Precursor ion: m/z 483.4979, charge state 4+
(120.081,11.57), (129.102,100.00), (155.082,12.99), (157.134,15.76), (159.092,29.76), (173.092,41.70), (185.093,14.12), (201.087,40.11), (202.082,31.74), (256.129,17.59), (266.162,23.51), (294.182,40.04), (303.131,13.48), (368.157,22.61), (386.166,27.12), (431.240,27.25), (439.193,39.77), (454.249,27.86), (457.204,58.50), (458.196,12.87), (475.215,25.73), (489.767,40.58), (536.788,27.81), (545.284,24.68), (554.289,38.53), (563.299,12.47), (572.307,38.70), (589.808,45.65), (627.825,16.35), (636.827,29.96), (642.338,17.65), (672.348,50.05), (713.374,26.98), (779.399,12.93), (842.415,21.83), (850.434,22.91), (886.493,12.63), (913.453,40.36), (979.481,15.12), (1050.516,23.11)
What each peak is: 294.182 (y2 +KF); 431.240 (y3 +H); 886.493 (y7); 536.788 (y8^2+ +W); 572.307 (y9^2+ +A); 672.348 (y11^2+ +AE); 202.082 (b2 +SN); 303.131 (b3 +T); 475.215 (b5 +TA); 636.827 (b12^2+); 563.299 (y9-H2O^2+); 386.166 (b4-H2O); 457.204 (b5-H2O); 155.082 (int(TA-H2O)); 173.092 (int(TA)); 201.087 (int(AE)); 266.162 (int(HK)); 120.081 (imm(F)); 159.092 (imm(W))
Proposed sequence: SNTTAIAEAWARLDHKF (prob. 99%)
Mods: none | Chemical formula: C86H131N25O26 | Theoretical neutral mass: 1929.9697 Da | Precursor mass error: -3.7 ppm

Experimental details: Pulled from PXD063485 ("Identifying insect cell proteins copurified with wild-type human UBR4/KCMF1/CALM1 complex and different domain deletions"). The biological material was derived from Trichoplusia ni. For digestion, Asp-N was used. Spectra were recorded on Orbitrap Exploris 480 using HCD fragmentation.